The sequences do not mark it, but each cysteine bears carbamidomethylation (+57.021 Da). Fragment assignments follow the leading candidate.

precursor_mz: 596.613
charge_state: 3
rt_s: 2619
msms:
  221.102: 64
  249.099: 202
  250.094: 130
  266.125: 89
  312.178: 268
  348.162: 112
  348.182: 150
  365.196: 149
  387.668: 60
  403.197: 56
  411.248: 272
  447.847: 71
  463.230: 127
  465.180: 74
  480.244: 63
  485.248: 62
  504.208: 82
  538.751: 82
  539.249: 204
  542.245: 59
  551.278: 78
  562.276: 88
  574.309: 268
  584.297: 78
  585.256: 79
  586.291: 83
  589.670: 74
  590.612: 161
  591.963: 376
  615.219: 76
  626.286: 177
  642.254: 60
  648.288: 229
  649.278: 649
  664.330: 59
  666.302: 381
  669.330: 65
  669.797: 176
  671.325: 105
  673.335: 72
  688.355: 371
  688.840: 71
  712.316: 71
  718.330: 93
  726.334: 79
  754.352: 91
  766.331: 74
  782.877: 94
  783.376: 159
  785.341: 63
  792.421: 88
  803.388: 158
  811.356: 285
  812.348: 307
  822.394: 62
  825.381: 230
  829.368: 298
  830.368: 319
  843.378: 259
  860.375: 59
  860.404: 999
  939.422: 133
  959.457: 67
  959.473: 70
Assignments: y2 at 312.178, y3 at 411.248, y4 at 574.309, y5 at 688.355, y6 at 803.388, y7 at 860.404, y8 at 959.473, y8^2 at 480.244, y11^2 at 712.316, b2 at 266.125, b3 at 365.196, b4 at 551.278, b5 at 666.302, b6 at 829.368, y5-NH3 at 671.325, y7-NH3 at 843.378, b2-NH3 at 249.099, b3-NH3 at 348.162, b5-H2O at 648.288, b5-NH3 at 649.278, b6-H2O at 811.356, b6-NH3 at 812.348, precursor-H2O^3 at 590.612, internal WDY at 465.180, b6 M+1 at 830.368
Candidate peptides: {"QHVWDYVGDNYVHR": "99%"}
Molecular formula: C81H110N24O23 | Backbone bonds with an ion: 11 of 13 | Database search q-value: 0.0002

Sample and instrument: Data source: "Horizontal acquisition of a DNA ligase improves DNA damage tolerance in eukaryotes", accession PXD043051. The sample comes from Adineta vaga. Sample details: material: whole animal soluble protein extract. The proteins had been digested by trypsin. The peptides were measured on timsTOF Pro.